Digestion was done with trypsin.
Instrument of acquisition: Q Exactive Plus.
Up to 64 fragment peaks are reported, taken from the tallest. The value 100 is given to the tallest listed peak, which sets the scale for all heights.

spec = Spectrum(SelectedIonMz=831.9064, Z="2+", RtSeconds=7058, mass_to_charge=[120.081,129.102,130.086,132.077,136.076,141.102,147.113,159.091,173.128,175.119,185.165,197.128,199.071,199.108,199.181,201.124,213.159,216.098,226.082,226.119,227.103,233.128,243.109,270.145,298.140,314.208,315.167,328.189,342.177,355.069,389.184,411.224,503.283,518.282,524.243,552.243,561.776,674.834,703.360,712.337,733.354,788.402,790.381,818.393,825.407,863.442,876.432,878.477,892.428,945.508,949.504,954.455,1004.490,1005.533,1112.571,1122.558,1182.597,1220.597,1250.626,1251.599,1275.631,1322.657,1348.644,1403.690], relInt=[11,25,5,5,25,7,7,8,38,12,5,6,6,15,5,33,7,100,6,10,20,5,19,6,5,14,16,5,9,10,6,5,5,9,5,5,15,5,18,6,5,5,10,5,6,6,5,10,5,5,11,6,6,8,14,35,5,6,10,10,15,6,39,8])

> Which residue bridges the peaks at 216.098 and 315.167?
The gap comes to 99.069. The residue that fits is valine (V), residue mass 99.068.

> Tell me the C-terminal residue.
The residue is lysine (K).

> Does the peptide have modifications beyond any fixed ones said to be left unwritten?
No, there is none to report.

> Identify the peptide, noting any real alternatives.
TNVPEPAELSEFMAK
Estimated probability: 99%

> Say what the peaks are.
147.113 (y1); 712.337 (y6); 825.407 (y7); 954.455 (y8); 1122.558 (y10); 561.776 (y10^2); 1251.599 (y11); 1348.644 (y12); 674.834 (y12^2); 216.098 (b2); 315.167 (b3); 129.102 (y1-18); 130.086 (y1-17); 201.124 (y2-17); 199.071 (b2-17); 298.140 (b3-17); 524.243 (b5-17); 197.128 (int VP); 199.108 (int PE-28); 227.103 (int PE); 411.224 (int PAEL); 120.081 (imm(F))